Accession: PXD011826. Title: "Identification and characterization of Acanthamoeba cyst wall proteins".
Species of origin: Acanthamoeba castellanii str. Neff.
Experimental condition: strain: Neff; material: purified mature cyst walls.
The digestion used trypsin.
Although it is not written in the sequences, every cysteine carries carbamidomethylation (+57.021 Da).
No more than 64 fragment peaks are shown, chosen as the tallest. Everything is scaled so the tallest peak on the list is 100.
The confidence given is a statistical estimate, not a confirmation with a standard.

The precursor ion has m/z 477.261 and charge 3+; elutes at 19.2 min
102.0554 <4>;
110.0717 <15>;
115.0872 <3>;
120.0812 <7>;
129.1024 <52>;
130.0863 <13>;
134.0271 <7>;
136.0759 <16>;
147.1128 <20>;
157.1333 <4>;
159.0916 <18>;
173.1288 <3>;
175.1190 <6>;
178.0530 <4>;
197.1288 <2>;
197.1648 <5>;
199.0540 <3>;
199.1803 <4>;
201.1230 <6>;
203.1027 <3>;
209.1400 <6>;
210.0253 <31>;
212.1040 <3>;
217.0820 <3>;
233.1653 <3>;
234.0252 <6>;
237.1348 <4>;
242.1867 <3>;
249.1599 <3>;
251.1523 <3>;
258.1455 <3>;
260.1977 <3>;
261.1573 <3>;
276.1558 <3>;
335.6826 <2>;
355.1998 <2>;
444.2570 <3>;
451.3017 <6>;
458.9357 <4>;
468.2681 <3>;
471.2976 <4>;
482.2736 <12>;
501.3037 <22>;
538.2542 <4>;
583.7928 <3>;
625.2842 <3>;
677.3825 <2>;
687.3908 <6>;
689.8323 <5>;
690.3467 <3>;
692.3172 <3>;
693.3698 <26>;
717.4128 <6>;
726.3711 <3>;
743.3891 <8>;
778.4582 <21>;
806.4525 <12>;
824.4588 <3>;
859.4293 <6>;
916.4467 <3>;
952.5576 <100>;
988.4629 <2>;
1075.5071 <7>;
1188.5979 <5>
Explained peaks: 147.11 y1; 276.16 y2; 501.30 y4; 251.15 y4 2+; 687.39 y5; 859.43 y7; 988.46 y8; 1075.51 y9; 538.25 y9 2+; 1188.60 y10; 242.19 b2; 743.39 b7; 129.10 y1-H2O; 130.09 y1-NH3; 258.15 y2-H2O; 335.68 y5-NH3 2+; 726.37 b7-NH3; 355.20 int PKE; 102.06 immonium E; 159.09 immonium W
Top hit: KILSEGDWPKEK
Assignment confidence: confident
Modifications: none
Monoisotopic mass: 1428.7613 Da
Bond coverage: 8 of 11
Source protein: Shwachman-Bodian-Diamond syndrome (SBDS) protein (ACA1_204560, L8GUQ9)
Protein positions: 81-92
Precursor neutral mass: 1428.761 Da